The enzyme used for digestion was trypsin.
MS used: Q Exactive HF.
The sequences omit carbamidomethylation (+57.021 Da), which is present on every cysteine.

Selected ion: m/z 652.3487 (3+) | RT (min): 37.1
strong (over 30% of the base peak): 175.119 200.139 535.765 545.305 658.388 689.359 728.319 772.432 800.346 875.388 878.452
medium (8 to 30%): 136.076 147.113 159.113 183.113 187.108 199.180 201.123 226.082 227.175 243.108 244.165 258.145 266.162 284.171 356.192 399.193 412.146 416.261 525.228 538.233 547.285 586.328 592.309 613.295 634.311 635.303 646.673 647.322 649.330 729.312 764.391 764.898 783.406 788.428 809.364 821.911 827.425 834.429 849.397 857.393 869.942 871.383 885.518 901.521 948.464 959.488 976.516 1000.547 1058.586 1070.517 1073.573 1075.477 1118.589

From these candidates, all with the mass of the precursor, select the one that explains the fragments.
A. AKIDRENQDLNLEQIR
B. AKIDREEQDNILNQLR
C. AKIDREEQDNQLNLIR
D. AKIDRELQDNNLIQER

AKIDRENQDLNLEQIR, candidate A.

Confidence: 99%
Fragment ions: y14^2 878.45, y6 772.43, b9^2 535.77, y4 545.31, y5 658.39, b2 200.14, y1 175.12, y13^2 821.91, y7 885.52, internal NQ 243.11, y8 1000.55, y14-NH3^2 869.94, y3 416.26, b9 1070.52, b11^2 649.33, b10^2 592.31, p-NH3^3 646.67, y12^2 M+1 764.90, y12^2 764.39, b14^2 834.43, b2-NH3 183.11